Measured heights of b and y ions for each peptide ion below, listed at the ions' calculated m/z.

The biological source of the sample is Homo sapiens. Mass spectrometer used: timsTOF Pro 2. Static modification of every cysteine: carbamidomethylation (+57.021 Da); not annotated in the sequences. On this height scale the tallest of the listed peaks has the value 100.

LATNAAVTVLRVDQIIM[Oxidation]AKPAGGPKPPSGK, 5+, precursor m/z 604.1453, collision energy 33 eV
388.219 = 52.54% y4
485.272 = 100.00% y5
496.780 = 81.30% y11^2
542.293 = 30.30% b6
605.369 = 5.55% b12^2
669.864 = 53.52% y14^2
710.420 = 58.06% y7
726.406 = 61.13% y15^2
726.912 = 65.14% b14^2
783.454 = 39.40% b15^2
824.462 = 34.35% y9
846.977 = 53.52% y17^2
895.500 = 51.03% y10
954.562 = 33.33% b10
992.552 = 16.16% y11
1120.647 = 40.41% y12
1191.684 = 18.69% y13
1209.731 = 20.20% b12
1273.728 = 45.46% y25^2

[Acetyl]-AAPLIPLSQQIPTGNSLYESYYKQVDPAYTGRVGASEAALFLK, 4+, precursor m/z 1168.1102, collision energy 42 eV
282.145 = 23.93% b3
395.229 = 78.81% b4
396.237 = 40.80% y7^2
508.313 = 100.00% b5
605.366 = 43.92% b6
805.482 = 32.93% b8
875.978 = 43.92% y17^2
933.540 = 18.04% b9
983.026 = 31.37% y19^2
1061.599 = 51.76% b10
1174.683 = 26.27% b11

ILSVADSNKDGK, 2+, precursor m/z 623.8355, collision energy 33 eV
314.207 = 37.28% b3
319.161 = 35.60% y3
484.313 = 27.54% b5
561.299 = 22.03% y5
648.331 = 52.54% y6
763.358 = 44.48% y7
800.415 = 11.44% b8
834.395 = 100.00% y8
933.464 = 33.47% y9
1020.496 = 51.27% y10
1100.558 = 25.00% b11
1133.580 = 14.40% y11

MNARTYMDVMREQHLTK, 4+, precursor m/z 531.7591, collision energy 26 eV
246.091 = 52.83% b2
248.160 = 100.00% y2
361.245 = 32.08% y3
378.206 = 55.96% y6^2
456.257 = 63.53% y7^2
521.777 = 89.94% y8^2
571.311 = 88.04% y9^2
574.277 = 37.74% b5
628.824 = 46.53% y10^2
694.345 = 76.71% y11^2
737.340 = 45.29% b6
775.876 = 55.32% y12^2
813.863 = 56.59% b13^2
868.380 = 51.56% b7
983.407 = 28.30% b8
989.458 = 22.01% b16^2

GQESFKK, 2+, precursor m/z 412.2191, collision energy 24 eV
275.208 = 66.26% y2
315.130 = 41.87% b3
422.276 = 95.02% y3
509.308 = 56.25% y4
549.230 = 26.88% b5
638.351 = 100.00% y5